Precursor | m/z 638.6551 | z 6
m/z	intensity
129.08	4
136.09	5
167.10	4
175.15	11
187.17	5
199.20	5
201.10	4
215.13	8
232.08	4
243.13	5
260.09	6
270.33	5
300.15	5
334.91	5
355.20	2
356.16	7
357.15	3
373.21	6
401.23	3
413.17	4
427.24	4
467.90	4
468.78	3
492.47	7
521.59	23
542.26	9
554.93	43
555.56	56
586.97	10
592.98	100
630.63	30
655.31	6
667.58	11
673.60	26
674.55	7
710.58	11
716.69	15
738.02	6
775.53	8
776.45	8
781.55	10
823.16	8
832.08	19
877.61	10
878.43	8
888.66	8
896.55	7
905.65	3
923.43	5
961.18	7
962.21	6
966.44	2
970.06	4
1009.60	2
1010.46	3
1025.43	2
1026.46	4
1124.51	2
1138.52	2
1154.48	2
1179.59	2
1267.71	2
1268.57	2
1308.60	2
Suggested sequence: QMLADLIQFHPGESLEEILTSSAPREHEEAHRR
Reliability: 0.99
Also possible: none in contention
Monoisotopic mass: 3825.8857 Da | Matched intensity: 38% | Backbone bonds with an ion: 13 of 32 | Taxon: Mus musculus | Stretches of unproven order: Q1-M2, A4-H10, P11-L15, L19-T20, S22-E26, H27-E28, A30-R32
Annotated peaks:
129.08	4	?
136.09	5	?
167.10	4	?
175.15	11	y1
187.17	5	?
199.20	5	?
201.10	4	?
215.13	8	?
232.08	4	a2
243.13	5	b2-NH3
260.09	6	b2
270.33	5	y4^2
300.15	5	?
334.91	5	y5^2
355.20	2	b3-H2O
356.16	7	b3-NH3
357.15	3	?
373.21	6	b3
401.23	3	?
413.17	4	?
427.24	4	b4-NH3
467.90	4	y7^2
468.78	3	?
492.47	7	?
521.59	23	?
542.26	9	b5-NH3
554.93	43	?
555.56	56	?
586.97	10	?
592.98	100	?
630.63	30	y16^3
655.31	6	b6-NH3
667.58	11	y17-H2O^3 or b12-H2O^2
673.60	26	y17^3
674.55	7	?
710.58	11	y18-H2O^3
716.69	15	y18^3
738.02	6	y12^2
775.53	8	?
776.45	8	?
781.55	10	y13^2
823.16	8	?
832.08	19	y14^2 or b15-H2O^2
877.61	10	y23^3
878.43	8	?
888.66	8	y15^2
896.55	7	?
905.65	3	b16^2
923.43	5	?
961.18	7	?
962.21	6	?
966.44	2	?
970.06	4	b17^2
1009.60	2	?
1010.46	3	?
1025.43	2	?
1026.46	4	b18^2
1124.51	2	?
1138.52	2	?
1154.48	2	?
1179.59	2	?
1267.71	2	?
1268.57	2	?
1308.60	2	?

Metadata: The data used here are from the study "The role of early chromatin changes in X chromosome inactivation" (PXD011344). The sample was obtained from Mus musculus. The sample: strain: TX1072 female embryonic stem cell line or derived clone; material: embryonic stem cell nuclear extract; extract: anti-FLAG immunoprecipitation, on-bead digest. Digestion was done with trypsin. For these measurements the instrument was Orbitrap Fusion and fragmentation was done by HCD. Expect fragment mass errors of up to 0.5 m/z.